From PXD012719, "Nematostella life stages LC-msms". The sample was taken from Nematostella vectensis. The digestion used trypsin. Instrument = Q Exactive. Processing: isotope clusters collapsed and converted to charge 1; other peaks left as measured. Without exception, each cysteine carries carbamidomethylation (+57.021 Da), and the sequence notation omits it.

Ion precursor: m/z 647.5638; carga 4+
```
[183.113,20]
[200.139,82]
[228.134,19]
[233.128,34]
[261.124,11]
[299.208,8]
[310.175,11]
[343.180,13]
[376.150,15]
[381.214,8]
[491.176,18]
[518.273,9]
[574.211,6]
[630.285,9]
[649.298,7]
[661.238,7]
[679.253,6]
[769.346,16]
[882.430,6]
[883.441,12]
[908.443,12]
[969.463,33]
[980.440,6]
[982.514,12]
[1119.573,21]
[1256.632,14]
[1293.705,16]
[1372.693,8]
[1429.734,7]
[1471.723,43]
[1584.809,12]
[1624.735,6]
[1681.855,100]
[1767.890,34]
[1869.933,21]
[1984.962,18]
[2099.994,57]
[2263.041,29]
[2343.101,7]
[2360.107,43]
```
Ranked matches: {"NLPYDDTSPISQHHVFFAHAYK": "99%"}
Calculated mass: 2586.2292 Da
Error: -1.2 ppm
Explained intensity: 74%
Backbone bonds with an ion: 15 of 21
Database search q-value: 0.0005
Order not fixed by the main ion series: N1-L2, T7-S8, S11-Q12, F16-A18, Y21-K22
Matched peaks:
1681.855  y14
200.139  a2
2099.994  y18
2360.107  y20
1471.723  y12
233.128  internal PY-CO
2263.041  y19
1119.573  y9
1869.933  y16
228.134  b2
1984.962  y17
491.176  internal PYDD
376.150  internal PYD
1256.632  y10
883.441  y7
1584.809  y13
982.514  y8
261.124  internal PY
310.175  y2
518.273  y4
381.214  y3
2343.101  y20-NH3
679.253  internal PYDDTS